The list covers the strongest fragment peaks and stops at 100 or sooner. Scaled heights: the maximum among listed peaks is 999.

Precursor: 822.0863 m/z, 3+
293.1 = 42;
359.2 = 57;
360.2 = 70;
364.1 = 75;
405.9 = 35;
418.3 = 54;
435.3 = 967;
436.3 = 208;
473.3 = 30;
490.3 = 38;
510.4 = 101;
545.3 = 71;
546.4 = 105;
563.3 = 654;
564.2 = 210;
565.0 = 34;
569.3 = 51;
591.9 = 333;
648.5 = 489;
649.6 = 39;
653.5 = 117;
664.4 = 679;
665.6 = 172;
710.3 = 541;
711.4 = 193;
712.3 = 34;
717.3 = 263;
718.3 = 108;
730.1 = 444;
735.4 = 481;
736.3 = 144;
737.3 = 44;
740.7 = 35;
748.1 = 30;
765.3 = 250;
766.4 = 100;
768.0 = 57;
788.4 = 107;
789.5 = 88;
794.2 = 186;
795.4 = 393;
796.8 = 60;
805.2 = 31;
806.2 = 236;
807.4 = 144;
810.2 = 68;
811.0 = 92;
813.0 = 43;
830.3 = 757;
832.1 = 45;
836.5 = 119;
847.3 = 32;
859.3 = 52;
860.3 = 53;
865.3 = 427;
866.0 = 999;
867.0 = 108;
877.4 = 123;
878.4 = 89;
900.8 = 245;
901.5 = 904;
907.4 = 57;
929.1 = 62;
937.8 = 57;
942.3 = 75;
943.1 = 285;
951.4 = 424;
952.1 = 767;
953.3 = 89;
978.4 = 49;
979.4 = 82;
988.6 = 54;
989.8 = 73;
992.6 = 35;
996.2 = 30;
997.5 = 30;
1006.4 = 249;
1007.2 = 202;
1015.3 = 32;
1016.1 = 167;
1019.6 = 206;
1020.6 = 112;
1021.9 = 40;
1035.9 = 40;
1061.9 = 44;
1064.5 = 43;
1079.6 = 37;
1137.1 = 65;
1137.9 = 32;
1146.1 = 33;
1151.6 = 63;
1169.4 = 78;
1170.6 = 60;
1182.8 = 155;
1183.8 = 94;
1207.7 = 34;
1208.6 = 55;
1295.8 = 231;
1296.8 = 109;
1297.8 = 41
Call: (tmt)-EMYGIPVYLYEAAATQPYR
Posterior probability: 99%
Elemental formula: C112[13C]4H171N24[15N]O32S
Matched intensity: 58%
Protein's organism: Paratrimastix pyriformis
Cleavage: one end was not made by the enzyme
Order taken from the database: I5-V7, P17-R19
Marked peaks:
ion	m/z
y3	435.3
y4	563.3
y5	664.4
y6	735.4
y7	806.2
y8	877.4
y9	1006.4
y10	1169.4
b1	359.2
b2	490.3
b3	653.5
b4	710.3
b7	1019.6
b8	1182.8
b9	1295.8
b9++	648.5
b10++	730.1
b11++	794.2
b12++	830.3
b13++	865.3
b14++	900.8
b15++	951.4
y3-NH3	418.3
y4-H2O	545.3
y4-NH3	546.4
y6-H2O	717.3
y7-H2O	788.4
y3 isotope	436.3
y4 isotope	564.2
y5 isotope	665.6
b4 isotope	711.4
y6-H2O isotope	718.3
y6 isotope	736.3
y7 isotope	807.4
b7 isotope	1020.6
y10 isotope	1170.6
b8 isotope	1183.8
b9 isotope	1296.8

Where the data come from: This one is from Paratrimastix pyriformis. Sample conditions: material: cells; tmt channels: differential centrifugation subcellular fractions (LOPIT). Digestion was done with trypsin. The fragmentation method was CID, and the measurements were made on Orbitrap Fusion. Fragments were measured at unit resolution, so match them within 0.5 m/z.